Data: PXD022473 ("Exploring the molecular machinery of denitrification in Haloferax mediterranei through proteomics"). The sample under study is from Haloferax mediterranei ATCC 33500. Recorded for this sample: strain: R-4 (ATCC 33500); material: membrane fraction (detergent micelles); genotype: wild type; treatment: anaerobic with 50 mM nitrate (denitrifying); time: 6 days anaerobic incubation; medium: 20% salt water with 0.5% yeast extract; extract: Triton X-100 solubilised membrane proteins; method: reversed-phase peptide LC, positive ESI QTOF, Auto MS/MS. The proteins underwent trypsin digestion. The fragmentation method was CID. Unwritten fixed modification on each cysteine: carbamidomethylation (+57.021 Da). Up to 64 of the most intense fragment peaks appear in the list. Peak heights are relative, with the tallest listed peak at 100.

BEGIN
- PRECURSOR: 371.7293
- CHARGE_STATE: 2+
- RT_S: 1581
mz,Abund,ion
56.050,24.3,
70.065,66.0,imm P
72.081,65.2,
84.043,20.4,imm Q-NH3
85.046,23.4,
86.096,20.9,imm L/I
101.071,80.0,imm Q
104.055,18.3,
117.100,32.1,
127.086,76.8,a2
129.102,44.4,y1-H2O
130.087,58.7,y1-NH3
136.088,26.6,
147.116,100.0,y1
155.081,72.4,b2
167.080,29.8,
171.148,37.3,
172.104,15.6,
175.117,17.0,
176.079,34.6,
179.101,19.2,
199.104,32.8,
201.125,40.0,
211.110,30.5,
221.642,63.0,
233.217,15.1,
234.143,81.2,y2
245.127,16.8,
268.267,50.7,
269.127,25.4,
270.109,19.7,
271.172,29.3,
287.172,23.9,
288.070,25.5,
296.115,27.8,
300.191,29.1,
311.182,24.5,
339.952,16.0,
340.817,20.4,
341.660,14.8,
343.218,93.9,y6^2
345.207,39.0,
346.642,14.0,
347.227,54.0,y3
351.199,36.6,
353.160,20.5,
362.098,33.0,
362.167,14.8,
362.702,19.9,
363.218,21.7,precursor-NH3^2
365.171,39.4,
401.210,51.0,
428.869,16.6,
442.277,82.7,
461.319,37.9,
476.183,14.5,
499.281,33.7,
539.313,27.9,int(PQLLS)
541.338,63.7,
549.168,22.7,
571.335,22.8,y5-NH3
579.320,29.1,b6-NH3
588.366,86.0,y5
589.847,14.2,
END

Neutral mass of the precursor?
741.444 Da. Working: subtract the proton mass 1.00728 from the m/z, then multiply by 2.

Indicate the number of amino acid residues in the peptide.
The peptide has 7 residues.

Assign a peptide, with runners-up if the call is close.
GPQLLSK
Est. probability: 90%

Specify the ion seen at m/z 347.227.
Ion y3 is the peak at m/z 347.227: the last 3 residues (LSK), charge 1+.

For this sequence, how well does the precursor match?
Against the calculated m/z of 371.7265, the error is +7.5 ppm.